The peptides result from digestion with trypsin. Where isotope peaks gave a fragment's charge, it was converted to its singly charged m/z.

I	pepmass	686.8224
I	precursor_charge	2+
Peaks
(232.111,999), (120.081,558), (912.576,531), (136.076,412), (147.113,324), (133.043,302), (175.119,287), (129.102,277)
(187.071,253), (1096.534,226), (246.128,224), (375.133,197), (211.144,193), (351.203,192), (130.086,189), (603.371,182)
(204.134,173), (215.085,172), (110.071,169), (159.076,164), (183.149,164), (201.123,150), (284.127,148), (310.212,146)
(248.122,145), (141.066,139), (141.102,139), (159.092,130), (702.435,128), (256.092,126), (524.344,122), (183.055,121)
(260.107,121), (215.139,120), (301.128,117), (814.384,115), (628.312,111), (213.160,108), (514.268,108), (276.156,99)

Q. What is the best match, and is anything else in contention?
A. C(cam)VDALWNYFGK
Assignment confidence: near certain

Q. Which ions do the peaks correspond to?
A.
| m/z | ion |
|---|---|
| 120.081 | immonium F |
| 129.102 | y1-H2O |
| 130.086 | y1-NH3 |
| 133.043 | a1 |
| 136.076 | immonium Y |
| 147.113 | y1 |
| 159.076 | DA-CO internal |
| 159.092 | immonium W |
| 187.071 | DA internal |
| 204.134 | y2 |
| 232.111 | a2 |
| 260.107 | b2 |
| 301.128 | WN internal |
| 351.203 | y3 |
| 375.133 | b3 |
| 514.268 | y4 |
| 628.312 | y5 |
| 814.384 | y6 |

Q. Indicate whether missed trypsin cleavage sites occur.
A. No missed sites.

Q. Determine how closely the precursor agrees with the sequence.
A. Theoretical m/z = 686.8214, thus error = +1.5 ppm.